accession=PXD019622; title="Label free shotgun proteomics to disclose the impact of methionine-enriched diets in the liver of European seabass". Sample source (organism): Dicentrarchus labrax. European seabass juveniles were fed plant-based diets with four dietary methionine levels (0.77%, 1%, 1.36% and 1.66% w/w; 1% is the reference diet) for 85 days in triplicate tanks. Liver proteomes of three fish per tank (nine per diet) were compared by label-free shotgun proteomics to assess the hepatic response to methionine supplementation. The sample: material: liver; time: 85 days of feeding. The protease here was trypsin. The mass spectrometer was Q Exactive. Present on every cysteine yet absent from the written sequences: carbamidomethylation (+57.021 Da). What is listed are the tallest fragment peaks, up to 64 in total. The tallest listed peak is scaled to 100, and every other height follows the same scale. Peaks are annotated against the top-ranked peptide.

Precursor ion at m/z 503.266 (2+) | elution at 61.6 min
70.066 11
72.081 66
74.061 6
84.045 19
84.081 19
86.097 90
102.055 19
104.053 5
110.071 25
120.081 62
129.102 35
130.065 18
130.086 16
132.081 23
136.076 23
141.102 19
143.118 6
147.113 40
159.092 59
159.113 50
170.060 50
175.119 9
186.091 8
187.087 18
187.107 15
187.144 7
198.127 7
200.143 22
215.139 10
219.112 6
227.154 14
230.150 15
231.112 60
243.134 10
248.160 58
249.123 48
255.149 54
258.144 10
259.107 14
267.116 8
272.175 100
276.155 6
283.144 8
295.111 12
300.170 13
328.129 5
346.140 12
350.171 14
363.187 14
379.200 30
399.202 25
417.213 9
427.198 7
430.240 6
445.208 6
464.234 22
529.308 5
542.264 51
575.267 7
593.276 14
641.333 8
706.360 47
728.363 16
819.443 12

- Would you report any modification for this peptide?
  None.

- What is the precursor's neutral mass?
  Result 1004.517 Da; calc: (m/z − 1.00728) × 2.

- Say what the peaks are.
  74.061 -> immonium T; 84.045 -> immonium E-18; 84.081 -> immonium K-17; 86.097 -> immonium L/I; 102.055 -> immonium E; 129.102 -> y_1-18; 130.086 -> y_1-17; 147.113 -> y_1; 159.092 -> immonium W; 258.144 -> y_2-18; 272.175 -> a_2; 276.155 -> y_2; 300.170 -> b_2; 363.187 -> y_3; 464.234 -> y_4; 575.267 -> y_5-18; 593.276 -> y_5; 706.360 -> y_6; 819.443 -> y_7

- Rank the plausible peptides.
  WILETSEK
Confidence: very strong
Likely also present: EFSVYMTK, charge 2, m/z 502.74; its peaks: 248.160 -> y_2; 379.200 -> y_3; 542.264 -> y_4; 641.333 -> y_5; 728.363 -> y_6